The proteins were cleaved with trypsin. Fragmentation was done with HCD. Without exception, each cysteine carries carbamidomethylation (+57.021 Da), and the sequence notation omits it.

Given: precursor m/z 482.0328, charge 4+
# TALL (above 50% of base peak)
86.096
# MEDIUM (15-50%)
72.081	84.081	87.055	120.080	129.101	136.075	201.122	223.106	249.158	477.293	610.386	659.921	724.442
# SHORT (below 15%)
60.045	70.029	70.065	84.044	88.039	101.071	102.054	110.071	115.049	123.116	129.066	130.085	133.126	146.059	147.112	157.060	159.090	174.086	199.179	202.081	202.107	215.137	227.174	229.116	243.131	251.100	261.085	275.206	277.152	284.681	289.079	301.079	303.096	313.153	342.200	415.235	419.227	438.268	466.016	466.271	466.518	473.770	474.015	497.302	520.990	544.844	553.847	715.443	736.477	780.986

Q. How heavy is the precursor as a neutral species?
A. Subtract 1.00728 from the m/z and multiply the result by 4: 1924.102 Da.

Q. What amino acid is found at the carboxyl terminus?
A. Lysine, K.

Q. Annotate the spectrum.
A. 147.112 [y1 +K] | 275.206 [y2 +K] | 438.268 [y3 +Y] | 497.302 [y8++] | 553.847 [y9++ +L] | 610.386 [y10++ +L] | 659.921 [y11++ +V] | 724.442 [y12++ +E] | 780.986 [y13++ +L] | 520.990 [y13+++] | 202.081 [b2 +NS] | 129.101 [y1-H2O] | 130.085 [y1-NH3] | 544.844 [y9-H2O++] | 715.443 [y12-H2O++] | 87.055 [a1] | 174.086 [a2] | 199.179 [internal LL-CO] | 201.122 [internal EV-CO] | 215.137 [internal LE-CO] | 223.106 [internal SY-CO] | 227.174 [internal LL] | 229.116 [internal EV] | 243.131 [internal LE] | 249.158 [internal YL-CO] | 251.100 [internal SY] | 277.152 [internal YL] | 342.200 [internal LEV] | 60.045 [imm S] | 72.081 [imm V] | 84.044 [imm E-H2O] | 84.081 [imm K-NH3] | 86.096 [imm L/I] | 88.039 [imm D] | 102.054 [imm E] | 136.075 [imm Y]

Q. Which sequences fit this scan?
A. NSYLEVLLKLADKYKK
ID confidence: 0.99
Not ruled out: none found

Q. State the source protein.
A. Protein disulfide-isomerase A6 (PDIA6, Q15084), residues 314 to 329.

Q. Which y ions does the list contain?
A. y1, y2, y3, y8, y9, y10, y11, y12 and y13.

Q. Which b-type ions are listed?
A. b2.

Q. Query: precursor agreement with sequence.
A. -0.7 ppm, based on a calculated m/z of 482.0331.